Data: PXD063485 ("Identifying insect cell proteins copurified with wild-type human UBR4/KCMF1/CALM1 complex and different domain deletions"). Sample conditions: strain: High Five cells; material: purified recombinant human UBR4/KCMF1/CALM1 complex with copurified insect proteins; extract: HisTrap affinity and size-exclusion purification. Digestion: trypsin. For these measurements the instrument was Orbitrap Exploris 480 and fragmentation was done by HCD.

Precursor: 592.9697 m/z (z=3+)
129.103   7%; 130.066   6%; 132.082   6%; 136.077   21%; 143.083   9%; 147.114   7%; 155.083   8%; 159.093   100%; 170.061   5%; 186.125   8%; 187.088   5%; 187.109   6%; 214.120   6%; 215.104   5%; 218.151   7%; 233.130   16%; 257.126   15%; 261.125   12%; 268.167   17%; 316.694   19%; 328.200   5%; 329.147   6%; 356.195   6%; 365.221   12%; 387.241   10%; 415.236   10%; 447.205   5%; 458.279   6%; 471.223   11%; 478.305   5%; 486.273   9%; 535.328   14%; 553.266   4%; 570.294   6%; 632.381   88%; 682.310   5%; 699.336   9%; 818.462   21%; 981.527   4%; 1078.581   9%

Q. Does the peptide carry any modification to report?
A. No, there is none to report.

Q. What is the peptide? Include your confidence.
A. AANVDVEPYWPGLFAK (very high)

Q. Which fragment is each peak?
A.
ion	m/z
y1	147.11
y2	218.15
y3	365.22
y4	478.31
y5	535.33
y5++	268.17
y6	632.38
y6++	316.69
y7	818.46
y8	981.53
y9	1078.58
b2	143.08
b3	257.13
b4	356.20
b5	471.22
b6	570.29
b7	699.34
y1-H2O	129.10
b6-NH3	553.27
b7-NH3	682.31
a4	328.20
internal PG	155.08
internal NV-CO	186.13
internal VD-CO	187.11
internal NV	214.12
internal VD	215.10
internal PY-CO	233.13
internal PY	261.13
internal NVD	329.15
internal PGLF	415.24
internal PYW	447.21
internal PGLFA	486.27
immonium Y	136.08
immonium W	159.09

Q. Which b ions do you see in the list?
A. b2, b3, b4, b5, b6 and b7.

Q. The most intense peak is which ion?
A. It is immonium W at m/z 159.093: the immonium ion of tryptophan.

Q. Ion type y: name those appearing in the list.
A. y1, y2, y3, y4, y5, y6, y7, y8 and y9.